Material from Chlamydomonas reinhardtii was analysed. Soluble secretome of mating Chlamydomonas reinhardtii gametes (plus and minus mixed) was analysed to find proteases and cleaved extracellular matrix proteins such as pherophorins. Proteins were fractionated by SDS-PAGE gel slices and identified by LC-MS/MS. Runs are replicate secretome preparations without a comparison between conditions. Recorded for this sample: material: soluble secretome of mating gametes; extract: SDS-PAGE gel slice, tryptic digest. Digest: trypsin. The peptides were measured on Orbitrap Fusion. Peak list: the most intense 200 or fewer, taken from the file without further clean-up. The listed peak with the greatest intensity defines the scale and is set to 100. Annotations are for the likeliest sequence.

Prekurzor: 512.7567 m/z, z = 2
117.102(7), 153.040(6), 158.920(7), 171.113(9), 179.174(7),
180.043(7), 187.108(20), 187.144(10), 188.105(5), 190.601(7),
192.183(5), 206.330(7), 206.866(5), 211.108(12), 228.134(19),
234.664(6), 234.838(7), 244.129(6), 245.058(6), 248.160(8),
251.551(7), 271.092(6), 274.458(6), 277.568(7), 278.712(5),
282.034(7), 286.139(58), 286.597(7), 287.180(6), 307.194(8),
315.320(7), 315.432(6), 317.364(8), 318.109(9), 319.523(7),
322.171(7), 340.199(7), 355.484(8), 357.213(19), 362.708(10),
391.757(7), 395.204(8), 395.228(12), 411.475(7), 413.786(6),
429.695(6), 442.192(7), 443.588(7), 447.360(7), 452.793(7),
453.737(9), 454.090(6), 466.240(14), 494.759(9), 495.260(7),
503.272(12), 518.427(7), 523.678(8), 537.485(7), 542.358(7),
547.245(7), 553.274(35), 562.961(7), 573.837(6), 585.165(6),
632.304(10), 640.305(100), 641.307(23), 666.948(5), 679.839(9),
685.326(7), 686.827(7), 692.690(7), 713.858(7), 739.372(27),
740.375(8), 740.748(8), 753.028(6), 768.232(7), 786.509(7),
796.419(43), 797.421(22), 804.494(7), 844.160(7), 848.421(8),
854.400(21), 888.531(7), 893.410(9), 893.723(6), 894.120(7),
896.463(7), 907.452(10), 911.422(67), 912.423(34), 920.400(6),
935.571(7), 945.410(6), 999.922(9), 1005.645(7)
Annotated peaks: 395.204 (y3 +YGR), 466.240 (y4 +A), 553.274 (y5 +S), 640.305 (y6 +S), 739.372 (y7 +V), 854.400 (y8 +D), 911.422 (y9 +G), 171.113 (b2 +IG), 286.139 (b3 +D), 893.410 (y9-H2O), 641.307 (y6 iso1), 740.375 (y7 iso1), 912.423 (y9 iso1)
Candidate: IGDVSSAYGR - confident
Modifications: none
Theoretical neutral mass: 1023.4985 Da
Error: +0.3 ppm
Cleavages seen: 7 of 9
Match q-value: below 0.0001
Observed mass: 1023.499 Da
Stretches of unproven order: Y8-R10